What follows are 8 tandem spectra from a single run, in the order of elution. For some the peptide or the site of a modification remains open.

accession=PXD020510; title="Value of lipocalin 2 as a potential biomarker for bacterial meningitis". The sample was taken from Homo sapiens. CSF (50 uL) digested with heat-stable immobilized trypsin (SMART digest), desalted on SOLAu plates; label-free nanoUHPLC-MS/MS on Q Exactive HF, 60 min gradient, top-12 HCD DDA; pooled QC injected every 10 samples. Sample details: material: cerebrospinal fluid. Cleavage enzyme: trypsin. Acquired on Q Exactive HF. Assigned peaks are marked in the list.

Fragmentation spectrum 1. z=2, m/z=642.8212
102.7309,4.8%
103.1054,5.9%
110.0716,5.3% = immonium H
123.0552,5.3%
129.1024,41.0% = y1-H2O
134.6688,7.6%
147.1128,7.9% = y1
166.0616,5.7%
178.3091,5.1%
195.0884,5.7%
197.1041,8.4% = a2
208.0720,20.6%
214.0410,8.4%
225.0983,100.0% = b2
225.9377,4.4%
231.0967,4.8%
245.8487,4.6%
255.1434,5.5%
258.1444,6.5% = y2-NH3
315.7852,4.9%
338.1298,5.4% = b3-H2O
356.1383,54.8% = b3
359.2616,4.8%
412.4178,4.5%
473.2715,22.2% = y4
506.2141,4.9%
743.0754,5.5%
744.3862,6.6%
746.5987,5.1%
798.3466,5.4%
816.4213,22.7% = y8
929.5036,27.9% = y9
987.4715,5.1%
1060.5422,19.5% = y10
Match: SHMLGATNPTQK
Confidence: fairly high
Mods: none; Chemical formula: C53H89N17O18S; Monoisotopic mass: 1283.6292 Da; Precursor error: -1.1 ppm; Species: Homo sapiens; Neutral mass: 1283.628 Da; Cleavage: one end was not made by the enzyme

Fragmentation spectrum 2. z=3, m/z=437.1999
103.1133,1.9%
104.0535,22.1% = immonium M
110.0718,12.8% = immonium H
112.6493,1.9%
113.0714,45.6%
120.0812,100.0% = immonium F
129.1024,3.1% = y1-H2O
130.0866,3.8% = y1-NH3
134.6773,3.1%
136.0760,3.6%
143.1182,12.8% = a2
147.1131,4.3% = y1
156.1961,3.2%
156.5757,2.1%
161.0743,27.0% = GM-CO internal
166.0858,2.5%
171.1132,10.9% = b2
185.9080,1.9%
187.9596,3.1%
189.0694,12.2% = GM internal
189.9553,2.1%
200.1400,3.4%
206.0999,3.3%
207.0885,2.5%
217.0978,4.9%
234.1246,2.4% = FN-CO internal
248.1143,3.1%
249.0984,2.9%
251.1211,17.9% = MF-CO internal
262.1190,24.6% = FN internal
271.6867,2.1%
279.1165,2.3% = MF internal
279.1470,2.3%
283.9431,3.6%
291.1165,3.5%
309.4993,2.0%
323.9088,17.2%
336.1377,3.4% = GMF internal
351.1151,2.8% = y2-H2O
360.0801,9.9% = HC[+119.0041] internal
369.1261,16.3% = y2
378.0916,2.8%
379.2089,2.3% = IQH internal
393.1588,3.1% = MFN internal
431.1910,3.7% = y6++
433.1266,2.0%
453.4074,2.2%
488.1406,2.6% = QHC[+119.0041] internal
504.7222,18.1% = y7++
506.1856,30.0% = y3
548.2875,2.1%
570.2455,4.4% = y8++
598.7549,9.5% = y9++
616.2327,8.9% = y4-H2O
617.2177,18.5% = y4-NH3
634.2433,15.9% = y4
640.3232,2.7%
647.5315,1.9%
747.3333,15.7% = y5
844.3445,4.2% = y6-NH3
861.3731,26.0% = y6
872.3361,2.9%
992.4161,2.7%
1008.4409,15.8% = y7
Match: LGMFNIQHC[+119.0041]K
Confidence: low
Neutral mass: 1308.578 Da

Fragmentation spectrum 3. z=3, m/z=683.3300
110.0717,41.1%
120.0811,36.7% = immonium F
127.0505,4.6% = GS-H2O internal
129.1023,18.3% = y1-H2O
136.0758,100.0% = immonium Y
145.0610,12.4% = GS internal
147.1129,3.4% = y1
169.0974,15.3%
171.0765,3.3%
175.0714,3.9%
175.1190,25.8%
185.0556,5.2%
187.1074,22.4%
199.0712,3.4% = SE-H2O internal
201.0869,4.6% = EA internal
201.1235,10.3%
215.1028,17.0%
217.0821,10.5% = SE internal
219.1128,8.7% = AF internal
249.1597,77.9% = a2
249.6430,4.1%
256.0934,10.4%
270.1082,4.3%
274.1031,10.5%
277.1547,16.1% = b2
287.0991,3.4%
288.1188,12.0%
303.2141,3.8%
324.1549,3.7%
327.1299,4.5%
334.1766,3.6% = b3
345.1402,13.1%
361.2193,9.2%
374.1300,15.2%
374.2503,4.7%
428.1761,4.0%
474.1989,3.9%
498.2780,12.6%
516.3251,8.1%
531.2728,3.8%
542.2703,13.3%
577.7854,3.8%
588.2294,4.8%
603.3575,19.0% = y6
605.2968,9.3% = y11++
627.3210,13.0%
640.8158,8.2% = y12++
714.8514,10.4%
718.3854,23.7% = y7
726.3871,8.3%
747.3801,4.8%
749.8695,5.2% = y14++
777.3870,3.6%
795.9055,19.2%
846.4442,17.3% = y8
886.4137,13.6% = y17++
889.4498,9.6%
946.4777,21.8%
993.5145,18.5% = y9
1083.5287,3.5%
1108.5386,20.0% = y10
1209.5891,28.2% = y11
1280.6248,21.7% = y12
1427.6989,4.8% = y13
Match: LYGSEAFATDFQDS[Formyl]AAAKK
Confidence: low
Neutral mass: 2046.968 Da

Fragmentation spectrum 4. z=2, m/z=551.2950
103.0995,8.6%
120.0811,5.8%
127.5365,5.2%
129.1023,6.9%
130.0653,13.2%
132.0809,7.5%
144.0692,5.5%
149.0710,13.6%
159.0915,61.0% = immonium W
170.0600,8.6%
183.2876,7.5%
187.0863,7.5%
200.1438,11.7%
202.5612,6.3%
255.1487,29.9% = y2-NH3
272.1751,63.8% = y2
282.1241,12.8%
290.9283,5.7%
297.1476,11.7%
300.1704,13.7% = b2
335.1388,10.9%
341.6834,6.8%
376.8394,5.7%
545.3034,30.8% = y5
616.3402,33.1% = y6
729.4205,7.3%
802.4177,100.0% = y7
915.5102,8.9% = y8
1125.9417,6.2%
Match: WLWASVSPR
Confidence: high
Mods: none; Chemical formula: C53H76N14O12; Monoisotopic mass: 1100.5767 Da; Precursor error: -1.1 ppm; Species: Homo sapiens; Neutral mass: 1100.575 Da; Cleavage: one end was not made by the enzyme

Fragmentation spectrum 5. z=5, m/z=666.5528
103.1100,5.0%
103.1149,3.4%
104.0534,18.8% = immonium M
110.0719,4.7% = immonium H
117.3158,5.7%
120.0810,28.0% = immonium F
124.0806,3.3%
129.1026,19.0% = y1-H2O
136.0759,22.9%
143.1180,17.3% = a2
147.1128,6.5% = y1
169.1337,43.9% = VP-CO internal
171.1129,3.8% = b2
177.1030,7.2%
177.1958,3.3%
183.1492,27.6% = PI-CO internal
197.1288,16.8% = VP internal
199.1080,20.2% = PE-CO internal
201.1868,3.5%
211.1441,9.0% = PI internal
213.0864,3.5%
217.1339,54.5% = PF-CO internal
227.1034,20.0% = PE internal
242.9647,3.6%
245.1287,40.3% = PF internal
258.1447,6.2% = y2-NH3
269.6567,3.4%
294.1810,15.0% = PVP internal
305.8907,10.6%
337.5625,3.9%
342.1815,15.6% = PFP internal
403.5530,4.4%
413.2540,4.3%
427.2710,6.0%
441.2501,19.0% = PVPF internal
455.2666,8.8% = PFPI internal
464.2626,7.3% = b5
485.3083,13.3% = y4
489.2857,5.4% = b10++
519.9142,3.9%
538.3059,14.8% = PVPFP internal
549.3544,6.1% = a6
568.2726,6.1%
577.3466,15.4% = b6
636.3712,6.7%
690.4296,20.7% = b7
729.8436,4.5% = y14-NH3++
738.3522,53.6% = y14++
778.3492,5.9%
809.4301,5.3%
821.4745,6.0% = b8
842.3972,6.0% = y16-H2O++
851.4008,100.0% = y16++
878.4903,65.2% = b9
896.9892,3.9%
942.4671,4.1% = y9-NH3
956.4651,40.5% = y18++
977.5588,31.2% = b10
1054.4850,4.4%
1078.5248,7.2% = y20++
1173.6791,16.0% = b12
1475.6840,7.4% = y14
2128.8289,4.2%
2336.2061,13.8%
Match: AVVHGILMGVPVPFPIPEP[+15.9949]DGCKSGINCPIQK
Confidence: very low
Neutral mass: 3327.728 Da

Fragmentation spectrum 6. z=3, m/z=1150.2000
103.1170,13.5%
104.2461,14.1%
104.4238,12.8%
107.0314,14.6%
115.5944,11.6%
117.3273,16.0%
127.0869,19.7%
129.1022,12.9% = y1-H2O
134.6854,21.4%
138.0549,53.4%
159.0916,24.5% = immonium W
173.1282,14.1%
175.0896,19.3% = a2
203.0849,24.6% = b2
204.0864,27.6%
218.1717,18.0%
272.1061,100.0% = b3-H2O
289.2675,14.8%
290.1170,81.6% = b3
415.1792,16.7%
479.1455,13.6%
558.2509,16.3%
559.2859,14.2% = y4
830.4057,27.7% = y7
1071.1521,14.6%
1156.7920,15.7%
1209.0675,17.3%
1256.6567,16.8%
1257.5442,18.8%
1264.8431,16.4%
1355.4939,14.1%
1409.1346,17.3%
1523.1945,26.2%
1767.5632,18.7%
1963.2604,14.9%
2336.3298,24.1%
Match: AMSIPM[+15.9949]WVDNVQCPKGPDTLWQCPSSPWEK with an M+2 precursor
Confidence: very low
Competing matches: AMSIPM[+15.9949]WVDN[+0.9840]VQCPKGPDTLWQCPSSPWEK with an M+1 precursor (very low)
The 1 Da shift has two readings: isotope or deamidation.
Neutral mass: 3447.578 Da (M+2 peak)

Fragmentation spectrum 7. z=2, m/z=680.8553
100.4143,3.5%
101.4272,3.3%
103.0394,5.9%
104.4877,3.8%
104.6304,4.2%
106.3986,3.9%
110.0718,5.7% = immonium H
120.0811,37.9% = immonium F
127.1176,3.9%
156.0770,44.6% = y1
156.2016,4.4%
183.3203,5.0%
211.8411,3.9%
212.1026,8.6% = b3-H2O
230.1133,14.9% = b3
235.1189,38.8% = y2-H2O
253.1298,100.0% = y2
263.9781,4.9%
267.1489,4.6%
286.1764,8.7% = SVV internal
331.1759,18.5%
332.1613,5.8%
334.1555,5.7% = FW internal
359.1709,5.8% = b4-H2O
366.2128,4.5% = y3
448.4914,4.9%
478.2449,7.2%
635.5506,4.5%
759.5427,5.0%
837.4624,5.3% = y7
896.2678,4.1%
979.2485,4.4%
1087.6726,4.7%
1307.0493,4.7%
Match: AGTFFWSVVIPH
Confidence: medium
Neutral mass: 1359.696 Da

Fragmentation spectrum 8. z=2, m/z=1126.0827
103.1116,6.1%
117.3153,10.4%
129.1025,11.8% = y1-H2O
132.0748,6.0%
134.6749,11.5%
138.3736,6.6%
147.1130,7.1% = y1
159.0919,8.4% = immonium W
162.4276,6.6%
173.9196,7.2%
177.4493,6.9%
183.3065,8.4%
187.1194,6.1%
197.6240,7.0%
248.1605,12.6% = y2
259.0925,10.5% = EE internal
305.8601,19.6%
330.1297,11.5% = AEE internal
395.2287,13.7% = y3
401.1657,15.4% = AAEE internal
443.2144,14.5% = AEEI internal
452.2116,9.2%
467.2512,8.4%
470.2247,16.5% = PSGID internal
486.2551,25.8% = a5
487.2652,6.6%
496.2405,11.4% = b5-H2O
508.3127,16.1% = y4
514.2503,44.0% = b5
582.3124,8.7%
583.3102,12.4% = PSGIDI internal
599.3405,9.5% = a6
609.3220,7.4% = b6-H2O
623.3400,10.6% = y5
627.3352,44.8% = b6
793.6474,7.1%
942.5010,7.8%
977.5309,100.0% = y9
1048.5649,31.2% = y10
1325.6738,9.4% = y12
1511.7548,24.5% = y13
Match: IAAEEIIWNYAPSGIDIFTK
Confidence: high
Mods: none; Chemical formula: C106H159N23O31; Monoisotopic mass: 2250.1572 Da; Precursor error: -2.8 ppm; Species: Homo sapiens; Neutral mass: 2250.151 Da; Cleavage: one end was not made by the enzyme